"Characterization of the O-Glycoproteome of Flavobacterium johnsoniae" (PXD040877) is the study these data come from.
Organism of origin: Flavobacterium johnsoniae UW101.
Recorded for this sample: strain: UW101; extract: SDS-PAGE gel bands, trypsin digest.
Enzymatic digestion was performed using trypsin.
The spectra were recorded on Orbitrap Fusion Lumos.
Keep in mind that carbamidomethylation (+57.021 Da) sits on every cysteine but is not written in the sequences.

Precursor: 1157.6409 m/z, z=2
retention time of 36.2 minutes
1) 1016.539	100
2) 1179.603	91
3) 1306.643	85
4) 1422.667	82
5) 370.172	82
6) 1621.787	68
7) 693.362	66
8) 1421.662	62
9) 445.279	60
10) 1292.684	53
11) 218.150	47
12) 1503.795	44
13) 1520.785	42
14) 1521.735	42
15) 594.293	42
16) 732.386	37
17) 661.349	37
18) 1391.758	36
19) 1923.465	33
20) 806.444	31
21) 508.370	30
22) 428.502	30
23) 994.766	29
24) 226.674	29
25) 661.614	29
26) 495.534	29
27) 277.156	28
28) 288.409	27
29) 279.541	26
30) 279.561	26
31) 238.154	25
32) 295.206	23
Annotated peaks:
218.150 y2 +AK
445.279 y5 +GAV
661.349 y7 +SE
732.386 y8 +A
1016.539 y11 +GNL
1179.603 y12 +Y
1292.684 y13 +L
1391.758 y14 +V
370.172 PTGN internal
Match: ALKPTGNIQVLYGNLASEGAVAK (prob. 90%)
Mods: none | Monoisotopic mass: 2313.2692 Da | Backbone bonds with an ion: 8 of 22 | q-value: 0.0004 | Protein: Dihydroxy-acid dehydratase (ilvD, A5FFY6)